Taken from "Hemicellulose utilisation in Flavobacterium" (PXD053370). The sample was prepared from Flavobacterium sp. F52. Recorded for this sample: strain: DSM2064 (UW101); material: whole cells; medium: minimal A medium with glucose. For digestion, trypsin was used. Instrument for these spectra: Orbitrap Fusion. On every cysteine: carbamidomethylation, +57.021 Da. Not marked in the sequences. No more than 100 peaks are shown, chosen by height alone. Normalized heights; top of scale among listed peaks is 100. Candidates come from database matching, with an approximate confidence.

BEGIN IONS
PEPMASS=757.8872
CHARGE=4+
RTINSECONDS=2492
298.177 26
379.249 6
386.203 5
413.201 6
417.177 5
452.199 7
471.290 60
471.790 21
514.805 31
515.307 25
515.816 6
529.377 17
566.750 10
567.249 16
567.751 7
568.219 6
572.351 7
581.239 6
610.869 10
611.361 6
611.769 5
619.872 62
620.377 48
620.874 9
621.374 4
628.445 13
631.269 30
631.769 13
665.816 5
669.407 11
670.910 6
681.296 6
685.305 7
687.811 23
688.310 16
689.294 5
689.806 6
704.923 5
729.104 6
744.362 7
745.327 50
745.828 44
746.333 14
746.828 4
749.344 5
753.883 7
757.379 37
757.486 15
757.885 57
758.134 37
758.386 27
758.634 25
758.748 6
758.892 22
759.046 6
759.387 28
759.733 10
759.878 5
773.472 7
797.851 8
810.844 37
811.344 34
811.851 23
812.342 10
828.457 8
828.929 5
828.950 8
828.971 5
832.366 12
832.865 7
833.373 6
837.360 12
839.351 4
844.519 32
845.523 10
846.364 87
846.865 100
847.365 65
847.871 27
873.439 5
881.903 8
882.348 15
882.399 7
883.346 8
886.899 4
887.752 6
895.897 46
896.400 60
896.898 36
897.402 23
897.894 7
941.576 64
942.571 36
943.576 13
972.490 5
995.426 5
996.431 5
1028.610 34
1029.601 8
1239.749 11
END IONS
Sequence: GAWHEWDIHEIDMAVPLSPSEVLLKR, probability 99%
Mods: none; Error: -2.6 ppm; Cleavages seen: 17 of 25; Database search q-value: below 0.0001; Observed mass: 3027.520 Da; Order not fixed by the main ion series: G1-H4, W6-D7, P16-L17, L23-R26
Fragment assignments:
529.38  y4
628.45  y5
379.25  y6^2
844.52  y7
941.58  y8
471.29  y8^2
1028.61  y9
514.81  y9^2
619.87  y11^2
669.41  y12^2
704.92  y13^2
452.20  b4
581.24  b5
882.35  b7
995.43  b8
566.75  b9^2
631.27  b10^2
687.81  b11^2
745.33  b12^2
810.84  b13^2
846.36  b14^2
895.90  b15^2
610.87  y11-H2O^2
611.36  y11-NH3^2
837.36  b14-H2O^2
886.90  b15-H2O^2
757.89  prec^4
298.18  int. PLS
413.20  int. PSEV
417.18  int. DMAV
471.79  y8^2 M+1
515.31  y9^2 M+1
620.38  y11^2 M+1
620.87  y11^2 M+2
621.37  y11^2 M+3
631.77  b10^2 M+1
688.31  b11^2 M+1
745.83  b12^2 M+1
746.33  b12^2 M+2
746.83  b12^2 M+3
758.13  prec^4 M+1
758.39  prec^4 M+2
758.63  prec^4 M+3
811.34  b13^2 M+1
811.85  b13^2 M+2
845.52  y7 M+1
846.87  b14^2 M+1
847.37  b14^2 M+2
847.87  b14^2 M+3
883.35  b7 M+1
896.40  b15^2 M+1
896.90  b15^2 M+2
897.40  b15^2 M+3
942.57  y8 M+1
943.58  y8 M+2
996.43  b8 M+1